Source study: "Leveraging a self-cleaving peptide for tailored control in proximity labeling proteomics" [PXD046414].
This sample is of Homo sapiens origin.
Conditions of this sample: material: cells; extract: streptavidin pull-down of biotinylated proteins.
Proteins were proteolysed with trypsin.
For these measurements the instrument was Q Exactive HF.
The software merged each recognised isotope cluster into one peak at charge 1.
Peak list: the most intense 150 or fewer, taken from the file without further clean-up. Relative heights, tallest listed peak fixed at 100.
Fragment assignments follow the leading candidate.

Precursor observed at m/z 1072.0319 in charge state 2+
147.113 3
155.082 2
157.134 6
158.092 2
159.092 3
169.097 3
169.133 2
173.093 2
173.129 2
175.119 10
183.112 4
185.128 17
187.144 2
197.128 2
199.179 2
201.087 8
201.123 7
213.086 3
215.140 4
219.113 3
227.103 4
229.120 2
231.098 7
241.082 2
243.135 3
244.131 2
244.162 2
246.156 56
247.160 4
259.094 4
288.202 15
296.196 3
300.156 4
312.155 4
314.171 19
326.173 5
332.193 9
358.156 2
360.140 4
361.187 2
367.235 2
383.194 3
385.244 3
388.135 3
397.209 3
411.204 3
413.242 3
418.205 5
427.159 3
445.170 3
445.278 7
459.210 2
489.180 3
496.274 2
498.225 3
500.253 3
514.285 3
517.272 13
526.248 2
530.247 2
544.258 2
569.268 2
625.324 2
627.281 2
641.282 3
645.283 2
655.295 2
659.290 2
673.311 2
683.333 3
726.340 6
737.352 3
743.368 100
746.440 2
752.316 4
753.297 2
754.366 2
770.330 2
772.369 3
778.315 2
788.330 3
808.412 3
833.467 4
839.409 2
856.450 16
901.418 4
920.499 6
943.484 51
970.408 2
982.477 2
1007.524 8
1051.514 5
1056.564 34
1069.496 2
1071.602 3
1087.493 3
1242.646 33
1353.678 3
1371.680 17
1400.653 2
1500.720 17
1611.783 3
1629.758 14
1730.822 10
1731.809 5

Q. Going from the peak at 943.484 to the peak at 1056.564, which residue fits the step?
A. Peak-to-peak difference 113.080; matches leucine or isoleucine (L/I), residue mass 113.084.

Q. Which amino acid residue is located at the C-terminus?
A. The residue is arginine (R).

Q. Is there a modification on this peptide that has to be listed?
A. None to report.

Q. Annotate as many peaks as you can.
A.
ion	m/z
y1 +R	175.119
y2 +A	246.156
y3 +D	361.187
y4 +G	418.205
y5 +V	517.272
y7 +PE	743.368
y8 +I	856.450
y9 +S	943.484
y10 +L	1056.564
y11 +W	1242.646
y12 +E	1371.680
y13 +E	1500.720
y14 +E	1629.758
y15 +T	1730.822
b2 +LA	185.128
b3 +E	314.171
b4 +V	413.242
b5 +T	514.285
b7 +EE	772.369
b8 +E	901.418
b9 +W	1087.493
y1-NH3	158.092
y7-NH3	726.340
y12-H2O	1353.678
b5-H2O	496.274
b6-H2O	625.324
b7-H2O	754.366
a2	157.134
a4	385.244
int. AE-CO	173.093
int. VT-CO	173.129
int. VT-H2O	183.112
int. AE	201.087
int. VT	201.123
int. TE-H2O	213.086
int. PE	227.103
int. EV	229.120
int. TE	231.098
int. EE-H2O	241.082
int. EE	259.094
int. AEV	300.156
int. PEV	326.173
int. TEE	360.140
int. PEVG	383.194
int. EEE	388.135
int. EEW-H2O	427.159
int. EEW	445.170
int. EVTE	459.210
int. TEEE	489.180
immonium W	159.092
y2 13C	247.160

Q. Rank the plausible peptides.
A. LAEVTEEEWLSIPEVGDAR
How sure: secure

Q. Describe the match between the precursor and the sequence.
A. Since the calculated m/z is 1072.0313, the error works out to +0.5 ppm.

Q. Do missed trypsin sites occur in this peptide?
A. None present.

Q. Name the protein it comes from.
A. Pre-mRNA-processing factor 6 (PRPF6, O94906), residues 149 to 167.

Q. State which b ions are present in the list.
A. b2, b3, b4, b5, b7, b8 and b9.